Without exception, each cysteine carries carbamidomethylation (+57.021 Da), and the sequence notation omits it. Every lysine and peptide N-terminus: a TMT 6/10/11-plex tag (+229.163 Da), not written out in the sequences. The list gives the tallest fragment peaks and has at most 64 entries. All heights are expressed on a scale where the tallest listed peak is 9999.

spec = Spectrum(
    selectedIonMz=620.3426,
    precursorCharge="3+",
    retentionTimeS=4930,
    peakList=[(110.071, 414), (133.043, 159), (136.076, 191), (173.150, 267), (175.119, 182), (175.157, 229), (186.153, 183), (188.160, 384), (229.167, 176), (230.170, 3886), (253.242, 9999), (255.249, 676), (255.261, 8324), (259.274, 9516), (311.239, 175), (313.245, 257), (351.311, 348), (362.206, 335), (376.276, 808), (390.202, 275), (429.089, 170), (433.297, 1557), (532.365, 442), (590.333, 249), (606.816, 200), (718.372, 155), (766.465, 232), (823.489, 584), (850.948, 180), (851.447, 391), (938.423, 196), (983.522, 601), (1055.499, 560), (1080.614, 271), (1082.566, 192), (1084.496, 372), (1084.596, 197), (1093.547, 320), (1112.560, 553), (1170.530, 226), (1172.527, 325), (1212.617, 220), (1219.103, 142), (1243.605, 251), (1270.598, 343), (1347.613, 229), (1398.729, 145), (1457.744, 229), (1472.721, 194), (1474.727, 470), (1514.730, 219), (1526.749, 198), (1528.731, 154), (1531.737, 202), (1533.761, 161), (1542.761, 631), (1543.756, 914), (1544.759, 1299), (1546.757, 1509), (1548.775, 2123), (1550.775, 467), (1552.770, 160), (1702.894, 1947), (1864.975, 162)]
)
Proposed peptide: CKECGFSVGK
Chance of being right: 90%
Runners-up: none
PTMs: only the fixed ones; Molecular formula: C72[13C]12H138N17[15N]3O22S2; Monoisotopic mass: 1858.0050 Da; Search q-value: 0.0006; Precursor neutral mass: 1858.006 Da; Order not fixed by the main ion series: F6-S7
Fragment assignments: 376.28: y1, 433.30: y2, 532.37: y3, 766.47: y5, 823.49: y6, 983.52: y7, 1112.56: y8, 390.20: b1, 1093.55: b5, 362.21: a1, 133.04: imm C(cam), 230.17: cleaved tag

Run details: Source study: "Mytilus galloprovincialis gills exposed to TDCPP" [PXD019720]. Species sampled: Mytilus galloprovincialis. The sample: run type: fraction series; material: gills; mixed conditions: control, solvent control (acetone) and TDCPP 10 µg/L at 7 and 28 days; extract: high pH reversed-phase peptide fraction; fraction: fraction 6. Digestion: trypsin. Tandem mass spectra were obtained on LTQ Orbitrap Elite.